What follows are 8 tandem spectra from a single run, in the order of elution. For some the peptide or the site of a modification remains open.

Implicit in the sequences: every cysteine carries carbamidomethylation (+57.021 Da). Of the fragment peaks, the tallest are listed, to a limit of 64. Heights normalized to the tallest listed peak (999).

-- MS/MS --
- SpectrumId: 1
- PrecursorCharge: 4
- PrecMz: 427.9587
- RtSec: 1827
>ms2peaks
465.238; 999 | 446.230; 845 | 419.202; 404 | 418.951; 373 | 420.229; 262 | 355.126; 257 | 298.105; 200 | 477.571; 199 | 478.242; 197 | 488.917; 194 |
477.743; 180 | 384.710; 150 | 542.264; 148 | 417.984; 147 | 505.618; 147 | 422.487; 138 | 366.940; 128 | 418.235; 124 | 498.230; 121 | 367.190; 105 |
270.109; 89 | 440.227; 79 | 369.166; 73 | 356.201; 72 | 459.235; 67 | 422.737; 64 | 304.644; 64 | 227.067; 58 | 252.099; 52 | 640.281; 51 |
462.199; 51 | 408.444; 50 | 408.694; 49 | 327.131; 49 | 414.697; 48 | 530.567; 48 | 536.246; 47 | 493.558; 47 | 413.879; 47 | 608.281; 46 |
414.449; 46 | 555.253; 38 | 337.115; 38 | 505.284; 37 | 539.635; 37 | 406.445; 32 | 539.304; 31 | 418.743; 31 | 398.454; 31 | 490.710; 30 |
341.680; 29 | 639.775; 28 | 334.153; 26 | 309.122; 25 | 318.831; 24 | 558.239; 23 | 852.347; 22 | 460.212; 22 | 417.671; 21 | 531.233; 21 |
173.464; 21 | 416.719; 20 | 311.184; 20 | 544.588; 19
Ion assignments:
m/z 227.067: b2-H2O
m/z 298.105: b3-H2O
m/z 304.644: b6-H2O++
m/z 311.184: int GPR
m/z 318.831: y9+++
m/z 355.126: b4-H2O
m/z 356.201: y6++
m/z 366.940: y14++++
m/z 367.190: y14++++ 13C
m/z 369.166: b7-H2O++
m/z 384.710: y7++
m/z 413.879: y11+++
m/z 420.229: y8++
m/z 440.227: y4-H2O
m/z 446.230: y12+++
m/z 462.199: b9-H2O++
m/z 465.238: y13+++
m/z 477.743: y9++
m/z 478.242: y9++ 13C
m/z 488.917: y14+++
m/z 490.710: b10-H2O++
m/z 498.230: int PRED
m/z 542.264: y10++
m/z 608.281: b6-H2O
m/z 852.347: b8-H2O
Peptide: EDAGPREDAGPRGPER
Probability correct: 99%
Mods: none
Precursor mass error: +7.7 ppm
Explained intensity: 61%
Bond coverage: 9 of 15
Measured neutral mass: 1707.806 Da

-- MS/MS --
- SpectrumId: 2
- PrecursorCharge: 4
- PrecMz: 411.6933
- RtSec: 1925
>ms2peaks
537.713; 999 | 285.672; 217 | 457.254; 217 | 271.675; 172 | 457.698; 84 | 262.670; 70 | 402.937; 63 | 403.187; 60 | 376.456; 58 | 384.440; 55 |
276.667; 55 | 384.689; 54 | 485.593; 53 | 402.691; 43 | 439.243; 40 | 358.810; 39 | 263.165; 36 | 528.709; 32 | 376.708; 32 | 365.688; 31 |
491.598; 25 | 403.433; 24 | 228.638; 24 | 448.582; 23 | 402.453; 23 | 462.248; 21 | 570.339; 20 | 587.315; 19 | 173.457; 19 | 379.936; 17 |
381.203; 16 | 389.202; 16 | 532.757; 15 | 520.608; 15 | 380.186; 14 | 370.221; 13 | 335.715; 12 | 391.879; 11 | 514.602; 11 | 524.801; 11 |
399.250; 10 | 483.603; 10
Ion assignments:
m/z 276.667: b5-H2O++
m/z 285.672: b5++
m/z 358.810: y9+++
m/z 365.688: b6++
m/z 370.221: b3
m/z 439.243: b4-H2O
m/z 457.254: b4
m/z 457.698: y8++
m/z 528.709: y9-H2O++
m/z 537.713: y9++
m/z 570.339: b5
Peptide: RVNSLCTDDDSPHK
Probability correct: 90%
Mods: only the fixed ones
Precursor mass error: +4.3 ppm
Explained intensity: 63%
Bond coverage: 4 of 13
Measured neutral mass: 1642.744 Da

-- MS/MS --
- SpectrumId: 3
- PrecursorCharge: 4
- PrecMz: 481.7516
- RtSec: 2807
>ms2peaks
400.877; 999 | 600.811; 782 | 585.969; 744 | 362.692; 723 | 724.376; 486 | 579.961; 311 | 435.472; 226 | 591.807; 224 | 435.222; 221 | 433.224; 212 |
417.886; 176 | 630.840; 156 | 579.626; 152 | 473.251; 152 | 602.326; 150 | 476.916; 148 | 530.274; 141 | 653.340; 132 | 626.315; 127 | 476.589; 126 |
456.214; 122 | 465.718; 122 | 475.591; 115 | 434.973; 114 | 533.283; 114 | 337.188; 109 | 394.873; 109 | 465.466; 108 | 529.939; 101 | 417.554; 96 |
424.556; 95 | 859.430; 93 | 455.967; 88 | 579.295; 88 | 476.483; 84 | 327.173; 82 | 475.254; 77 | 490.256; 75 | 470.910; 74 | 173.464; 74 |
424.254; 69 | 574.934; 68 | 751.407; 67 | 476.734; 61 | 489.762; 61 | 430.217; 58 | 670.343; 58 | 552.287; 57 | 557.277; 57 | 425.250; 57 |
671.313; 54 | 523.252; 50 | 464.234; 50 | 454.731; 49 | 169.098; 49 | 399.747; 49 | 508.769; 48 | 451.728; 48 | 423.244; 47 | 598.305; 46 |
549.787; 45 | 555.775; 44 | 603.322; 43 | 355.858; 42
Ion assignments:
m/z 169.098: int AP
m/z 327.173: b7++
m/z 337.188: int PAAP
m/z 362.692: b8++
m/z 400.877: y11+++
m/z 424.556: y12+++
m/z 454.731: b10++
m/z 473.251: y8++
m/z 490.256: b11++
m/z 508.769: y9++
m/z 552.287: y10++
m/z 591.807: y11-H2O++
m/z 600.811: y11++
m/z 653.340: b7
m/z 724.376: b8
Peptide: ARADAPAAPSAGPAPYERR
Probability correct: 85%
Mods: none
Precursor mass error: +3.2 ppm
Explained intensity: 42%
Bond coverage: 5 of 18
Measured neutral mass: 1922.977 Da

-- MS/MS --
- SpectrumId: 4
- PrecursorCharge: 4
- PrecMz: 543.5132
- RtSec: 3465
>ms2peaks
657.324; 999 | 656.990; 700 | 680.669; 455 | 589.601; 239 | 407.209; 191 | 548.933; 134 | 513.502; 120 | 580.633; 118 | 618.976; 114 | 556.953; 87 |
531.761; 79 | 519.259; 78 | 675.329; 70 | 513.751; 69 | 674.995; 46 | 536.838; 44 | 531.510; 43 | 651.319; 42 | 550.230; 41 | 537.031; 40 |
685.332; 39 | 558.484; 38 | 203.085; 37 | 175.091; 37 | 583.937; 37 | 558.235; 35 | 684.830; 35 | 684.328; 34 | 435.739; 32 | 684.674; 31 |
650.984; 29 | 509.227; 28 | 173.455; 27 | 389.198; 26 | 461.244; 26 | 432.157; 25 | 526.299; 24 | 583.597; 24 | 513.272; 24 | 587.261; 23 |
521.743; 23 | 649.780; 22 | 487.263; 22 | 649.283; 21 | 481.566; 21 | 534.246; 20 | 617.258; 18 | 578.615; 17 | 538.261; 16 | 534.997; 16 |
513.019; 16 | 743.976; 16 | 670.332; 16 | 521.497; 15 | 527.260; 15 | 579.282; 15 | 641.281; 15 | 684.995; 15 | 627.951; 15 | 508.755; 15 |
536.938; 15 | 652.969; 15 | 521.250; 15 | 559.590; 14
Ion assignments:
m/z 175.091: a2
m/z 203.085: b2
m/z 432.157: b4
m/z 481.566: y13+++
m/z 519.259: y14+++
m/z 556.953: y15+++
m/z 580.633: y16+++
m/z 618.976: y17+++
m/z 656.990: y18+++
m/z 657.324: y18+++ 13C
m/z 680.669: y19+++
Peptide: MANDAILQERDRGGPEEGGR
Probability correct: 80%
Measured neutral mass: 2170.024 Da

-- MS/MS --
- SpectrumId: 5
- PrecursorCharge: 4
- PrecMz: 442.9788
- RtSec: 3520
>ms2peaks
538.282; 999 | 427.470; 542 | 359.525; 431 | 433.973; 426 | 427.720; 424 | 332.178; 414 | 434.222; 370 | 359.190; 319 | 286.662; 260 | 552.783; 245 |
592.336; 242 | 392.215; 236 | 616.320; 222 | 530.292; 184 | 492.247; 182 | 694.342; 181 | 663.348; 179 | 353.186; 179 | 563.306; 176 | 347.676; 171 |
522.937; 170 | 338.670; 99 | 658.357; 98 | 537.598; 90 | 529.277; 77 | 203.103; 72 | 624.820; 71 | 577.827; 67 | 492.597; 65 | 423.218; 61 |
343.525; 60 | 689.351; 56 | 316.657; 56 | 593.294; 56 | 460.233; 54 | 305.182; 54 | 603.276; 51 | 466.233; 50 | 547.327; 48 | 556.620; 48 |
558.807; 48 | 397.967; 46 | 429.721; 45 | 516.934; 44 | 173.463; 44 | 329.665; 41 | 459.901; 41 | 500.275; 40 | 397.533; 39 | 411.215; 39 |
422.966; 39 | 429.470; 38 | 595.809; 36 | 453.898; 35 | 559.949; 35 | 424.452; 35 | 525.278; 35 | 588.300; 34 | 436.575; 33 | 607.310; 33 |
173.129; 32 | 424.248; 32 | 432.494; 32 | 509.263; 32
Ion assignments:
m/z 203.103: b2
m/z 305.182: y3
m/z 338.670: b6-H2O++
m/z 347.676: b6++
m/z 359.190: y10+++
m/z 392.215: y4
m/z 397.533: y11+++
m/z 459.901: b12+++
m/z 460.233: b12+++ 13C
m/z 492.247: int TFKD
m/z 522.937: y14+++
m/z 529.277: y10-H2O++
m/z 538.282: y10++
m/z 556.620: y15+++
m/z 624.820: b11++
m/z 689.351: b12++
m/z 694.342: b6
Peptide: TTTFKDPRPGFESGTK
Probability correct: 90%
Mods: none
Precursor mass error: +3.9 ppm
Explained intensity: 33%
Bond coverage: 7 of 15
Measured neutral mass: 1767.886 Da

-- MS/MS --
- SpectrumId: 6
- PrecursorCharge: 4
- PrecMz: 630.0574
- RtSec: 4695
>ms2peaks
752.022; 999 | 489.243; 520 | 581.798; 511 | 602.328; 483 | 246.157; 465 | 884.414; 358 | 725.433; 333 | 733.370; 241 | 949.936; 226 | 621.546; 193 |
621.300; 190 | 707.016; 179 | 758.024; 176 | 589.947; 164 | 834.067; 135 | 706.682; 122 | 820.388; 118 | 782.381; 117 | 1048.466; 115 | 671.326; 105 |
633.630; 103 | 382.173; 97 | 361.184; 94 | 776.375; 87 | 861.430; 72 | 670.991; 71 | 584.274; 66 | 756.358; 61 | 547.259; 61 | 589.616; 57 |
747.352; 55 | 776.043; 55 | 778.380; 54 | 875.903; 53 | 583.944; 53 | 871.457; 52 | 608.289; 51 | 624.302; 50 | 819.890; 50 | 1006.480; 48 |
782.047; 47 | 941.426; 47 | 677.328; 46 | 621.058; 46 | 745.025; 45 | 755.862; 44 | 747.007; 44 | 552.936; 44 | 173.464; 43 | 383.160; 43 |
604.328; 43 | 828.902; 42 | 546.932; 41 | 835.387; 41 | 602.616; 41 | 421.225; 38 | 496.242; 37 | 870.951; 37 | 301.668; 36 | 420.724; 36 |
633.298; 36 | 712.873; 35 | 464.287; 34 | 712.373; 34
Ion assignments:
m/z 246.157: y2
m/z 301.668: y5++
m/z 361.184: y3
m/z 382.173: b4-H2O
m/z 383.160: b4-NH3
m/z 489.243: y4
m/z 496.242: b5-NH3
m/z 552.936: b14+++
m/z 602.328: y5
m/z 624.302: b6-H2O
m/z 706.682: y17+++
m/z 707.016: y17+++ 13C
m/z 733.370: y6
m/z 745.025: y18+++
m/z 755.862: b13-H2O++
m/z 756.358: b13-NH3++
m/z 758.024: b19+++
m/z 819.890: b14-H2O++
m/z 820.388: b14-NH3++
m/z 828.902: b14++
m/z 861.430: y7
m/z 884.414: b15-NH3++
m/z 949.936: b16-NH3++
m/z 1006.480: b17-NH3++
Peptide: QGVDLEQSRKEEEQQMLQDAR
Probability correct: 90%
Mods: none
Precursor mass error: +3.2 ppm
Explained intensity: 46%
Bond coverage: 8 of 20
Measured neutral mass: 2516.200 Da

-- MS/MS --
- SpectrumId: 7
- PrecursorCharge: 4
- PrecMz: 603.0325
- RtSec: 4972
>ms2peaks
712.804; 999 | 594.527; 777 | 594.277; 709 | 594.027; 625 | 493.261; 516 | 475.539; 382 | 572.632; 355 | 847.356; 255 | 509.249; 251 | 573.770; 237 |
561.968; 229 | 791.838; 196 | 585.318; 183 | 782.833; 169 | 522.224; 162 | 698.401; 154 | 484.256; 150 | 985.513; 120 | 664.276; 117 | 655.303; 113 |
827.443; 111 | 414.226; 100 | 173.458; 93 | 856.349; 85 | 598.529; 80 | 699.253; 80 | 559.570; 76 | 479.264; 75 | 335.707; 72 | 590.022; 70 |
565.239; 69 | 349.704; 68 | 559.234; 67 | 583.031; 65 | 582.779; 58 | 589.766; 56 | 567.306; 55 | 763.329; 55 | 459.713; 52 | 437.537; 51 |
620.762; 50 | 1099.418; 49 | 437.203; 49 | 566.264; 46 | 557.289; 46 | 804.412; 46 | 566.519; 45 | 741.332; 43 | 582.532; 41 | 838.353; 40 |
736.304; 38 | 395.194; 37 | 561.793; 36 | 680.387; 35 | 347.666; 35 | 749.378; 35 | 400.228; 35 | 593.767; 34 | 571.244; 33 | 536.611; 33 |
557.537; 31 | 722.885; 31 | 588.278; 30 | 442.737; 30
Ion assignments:
m/z 347.666: y5++
m/z 349.704: b5++
m/z 414.226: b6++
m/z 442.737: b7++
m/z 475.539: y13+++
m/z 484.256: b8-H2O++
m/z 493.261: b8++
m/z 559.234: int PSSASE
m/z 567.306: b4-H2O
m/z 571.244: y16+++
m/z 585.318: b4
m/z 598.529: precursor-H2O++++
m/z 620.762: y11++
m/z 664.276: y12++
m/z 680.387: b5-H2O
m/z 698.401: b5
m/z 712.804: y13++
m/z 763.329: y14++
m/z 782.833: y15-H2O++
m/z 791.838: y15++
m/z 827.443: b6
m/z 847.356: y16-H2O++
m/z 985.513: b8
Peptide: ERWLLEGTPSSASEGDEDM[Oxidation]RK
Probability correct: 90%
Mods: oxidation on M19
Precursor mass error: +3.9 ppm
Explained intensity: 44%
Bond coverage: 8 of 20
Measured neutral mass: 2408.101 Da

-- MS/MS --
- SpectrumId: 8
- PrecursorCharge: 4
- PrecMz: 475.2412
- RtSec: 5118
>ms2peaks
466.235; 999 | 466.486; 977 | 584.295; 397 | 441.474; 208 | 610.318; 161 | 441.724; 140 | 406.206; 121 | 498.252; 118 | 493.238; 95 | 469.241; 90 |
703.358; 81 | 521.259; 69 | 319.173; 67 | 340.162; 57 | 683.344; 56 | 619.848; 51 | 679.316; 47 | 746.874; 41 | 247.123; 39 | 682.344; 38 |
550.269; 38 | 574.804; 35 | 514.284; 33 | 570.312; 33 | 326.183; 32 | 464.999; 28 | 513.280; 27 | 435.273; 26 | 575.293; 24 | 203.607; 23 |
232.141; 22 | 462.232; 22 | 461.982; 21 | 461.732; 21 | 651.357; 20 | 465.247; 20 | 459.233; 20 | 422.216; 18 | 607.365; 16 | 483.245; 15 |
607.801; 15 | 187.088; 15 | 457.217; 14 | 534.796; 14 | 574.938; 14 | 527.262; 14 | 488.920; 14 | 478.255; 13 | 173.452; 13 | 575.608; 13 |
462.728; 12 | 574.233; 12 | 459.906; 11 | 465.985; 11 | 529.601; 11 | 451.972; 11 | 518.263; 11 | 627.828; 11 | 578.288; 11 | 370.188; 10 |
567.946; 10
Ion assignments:
m/z 203.607: y4++
m/z 232.141: y2
m/z 247.123: y5++
m/z 319.173: y3
m/z 340.162: y6++
m/z 406.206: y4
m/z 422.216: int GHLN
m/z 469.241: b12+++
m/z 493.238: y5
m/z 498.252: b13+++
m/z 527.262: b14+++
m/z 574.804: b10++
m/z 610.318: b11++
m/z 679.316: y6
m/z 703.358: b12++
m/z 746.874: b13++
Peptide: DGHLNKPICIAWSSSGR
Probability correct: 90%
Mods: only the fixed ones
Precursor mass error: +4.9 ppm
Explained intensity: 22%
Bond coverage: 6 of 16
Measured neutral mass: 1896.936 Da

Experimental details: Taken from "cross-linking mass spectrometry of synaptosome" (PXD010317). Species sampled: Mus musculus. Cross-linking mass spectrometry with the MS-cleavable cross-linker DSSO was used to map protein-protein interactions and complex architecture in synaptosome and microsome fractions from mouse hippocampus and cerebellum. Each preparation was fractionated by strong cation exchange and the later, higher-charged fractions were analysed by LC-MS. Synaptosomes/microsomes isolated by sucrose-gradient centrifugation, cross-linked with 1 mM DSSO, reduced, alkylated, Lys-C/trypsin digested, SCX fractionated; C18 reversed-phase LC on Orbitrap with CID-MS2-MS3-ETD-MS2 acquisition. Recorded for this sample: run type: fraction series; strain: C57BL/6; material: cerebellum; extract: synaptosome fraction; treatment: DSSO cross-linking; fraction: SCX fraction 19. The digest was prepared with trypsin. How were the spectra acquired? On LTQ Orbitrap Elite, using CID.